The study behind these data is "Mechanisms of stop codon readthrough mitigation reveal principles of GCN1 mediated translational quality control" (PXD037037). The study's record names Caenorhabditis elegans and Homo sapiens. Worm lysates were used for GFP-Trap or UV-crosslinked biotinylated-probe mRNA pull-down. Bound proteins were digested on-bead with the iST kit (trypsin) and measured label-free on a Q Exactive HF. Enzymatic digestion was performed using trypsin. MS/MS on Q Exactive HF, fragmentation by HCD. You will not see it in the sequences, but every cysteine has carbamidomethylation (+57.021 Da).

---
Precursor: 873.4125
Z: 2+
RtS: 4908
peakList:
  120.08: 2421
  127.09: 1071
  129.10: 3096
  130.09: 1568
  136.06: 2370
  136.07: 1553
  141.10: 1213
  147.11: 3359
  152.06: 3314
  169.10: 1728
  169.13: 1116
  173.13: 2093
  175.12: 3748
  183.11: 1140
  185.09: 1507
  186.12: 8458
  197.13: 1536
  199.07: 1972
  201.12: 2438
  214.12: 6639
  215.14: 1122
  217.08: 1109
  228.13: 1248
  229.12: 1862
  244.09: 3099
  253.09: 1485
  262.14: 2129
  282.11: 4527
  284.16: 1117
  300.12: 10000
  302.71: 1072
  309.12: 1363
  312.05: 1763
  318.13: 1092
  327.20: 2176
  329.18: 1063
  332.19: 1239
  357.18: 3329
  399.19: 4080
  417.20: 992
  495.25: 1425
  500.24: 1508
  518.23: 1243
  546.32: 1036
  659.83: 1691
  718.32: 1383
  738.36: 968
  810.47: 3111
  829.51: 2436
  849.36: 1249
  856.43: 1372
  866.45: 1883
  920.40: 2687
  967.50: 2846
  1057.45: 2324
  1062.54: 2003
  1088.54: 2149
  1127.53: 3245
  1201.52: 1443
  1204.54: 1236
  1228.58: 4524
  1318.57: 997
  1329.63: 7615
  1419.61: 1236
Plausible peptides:
- NVLTNFHAMSMTHDK: high, 99%
Theoretical neutral mass: 1744.8025 Da; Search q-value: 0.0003; Taxon: Caenorhabditis elegans; Observed mass: 1744.810 Da; Stretches of unproven order: N1-V2, S10-M11
Interpreted peaks:
120.08  Imm-F
129.10  y1-18
130.09  y1-17
147.11  y1
186.12  a2
214.12  b2
262.14  y2
327.20  b3
329.18  internal LTN
399.19  y3
500.24  y4
718.32  y6
849.36  y7
920.40  y8
1057.45  y9
1204.54  y10
1228.58  b11-18
1318.57  y11
1329.63  b12-18
1419.61  y12